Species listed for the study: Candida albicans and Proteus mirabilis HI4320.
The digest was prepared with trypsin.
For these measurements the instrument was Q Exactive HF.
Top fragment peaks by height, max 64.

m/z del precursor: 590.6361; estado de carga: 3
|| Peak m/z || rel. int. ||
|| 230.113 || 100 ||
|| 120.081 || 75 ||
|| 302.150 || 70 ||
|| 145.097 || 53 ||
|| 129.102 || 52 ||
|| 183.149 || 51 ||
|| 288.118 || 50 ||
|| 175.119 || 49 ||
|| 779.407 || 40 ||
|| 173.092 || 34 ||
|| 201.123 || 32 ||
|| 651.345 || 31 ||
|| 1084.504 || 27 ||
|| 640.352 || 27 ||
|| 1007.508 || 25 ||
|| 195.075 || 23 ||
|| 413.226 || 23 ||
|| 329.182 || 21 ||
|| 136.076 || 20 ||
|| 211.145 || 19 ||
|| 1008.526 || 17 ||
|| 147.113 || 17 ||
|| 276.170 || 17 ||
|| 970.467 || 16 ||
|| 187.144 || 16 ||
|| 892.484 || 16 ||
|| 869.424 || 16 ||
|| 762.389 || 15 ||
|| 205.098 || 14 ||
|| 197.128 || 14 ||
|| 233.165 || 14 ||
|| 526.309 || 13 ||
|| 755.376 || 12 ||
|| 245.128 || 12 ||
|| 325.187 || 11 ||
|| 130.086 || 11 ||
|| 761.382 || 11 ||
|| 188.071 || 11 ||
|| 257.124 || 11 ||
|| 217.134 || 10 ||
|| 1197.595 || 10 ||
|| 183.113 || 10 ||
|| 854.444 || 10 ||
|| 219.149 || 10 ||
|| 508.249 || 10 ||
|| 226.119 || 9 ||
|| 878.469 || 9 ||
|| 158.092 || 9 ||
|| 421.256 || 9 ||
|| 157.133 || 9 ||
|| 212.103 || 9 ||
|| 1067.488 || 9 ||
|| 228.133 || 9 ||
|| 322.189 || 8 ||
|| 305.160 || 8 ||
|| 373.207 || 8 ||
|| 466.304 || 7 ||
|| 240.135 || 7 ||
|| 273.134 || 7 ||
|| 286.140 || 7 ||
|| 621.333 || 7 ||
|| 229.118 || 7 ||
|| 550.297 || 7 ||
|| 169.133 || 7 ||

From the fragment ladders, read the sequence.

The neutral mass calculated from the precursor m/z 590.6361 and charge 3+ is 1768.886 Da.

The y-ion series, read from the C-terminus, with a start of 19.018 (water plus a proton):
y1 175.119: +156.101 = R
y2 276.170: +101.051 = T
y3 413.226: +137.056 = H
y4 526.309: +113.083 = L/I
y5 640.352: +114.043 = N
y6 755.376: +115.024 = D
y7 869.424: +114.048 = N
y8 970.467: +101.043 = T
y9 1084.504: +114.037 = N
y10 1197.595: +113.091 = L/I
The last y ion falls 572.30 short of MH+, which corresponds to residues left unassigned

The b ladder begins at 1.007 (a proton) and is read from the N-terminus:
b2 230.113: +229.106 = a gap that may be Q + T (this step gives no order)
b3 329.182: +99.069 = V

b 329.182 plus y 1197.595 differs from the neutral mass plus two protons by 244.12 = a gap that may be F + P, or L/I + M (this step gives no order)

Together the steps give [gap 229.106]V[gap 244.12]LNTNDNLHTR, with each open stretch written as its mass. L stands for leucine or isoleucine, which have the same mass.

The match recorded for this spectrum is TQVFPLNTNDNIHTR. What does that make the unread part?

The gap of 229.106 is TQ, calculated 229.106.
The gap of 244.12 is FP, calculated 244.121.
The whole peptide comes to 1768.886 Da, against 1768.886 measured.

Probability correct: 0.99
Annotated peaks: b2 230.113; immonium F 120.081; y1 175.119; y9 1084.504; y5 640.352; y3 413.226; b3 329.182; y2 276.170; y8 970.467; y7 869.424; y13-NH3++ 762.389; y4 526.309; y6 755.376; internal PLN 325.187; y10 1197.595; y1-NH3 158.092; b2-H2O 212.103; y9-NH3 1067.488
Probable second peptide in the scan: TADIQTEVFR/2 at m/z 590.30, with b2 173.092; b3 288.118; y2 322.189; y3 421.256; y4 550.297; y5 651.345; y6 779.407; y7 892.484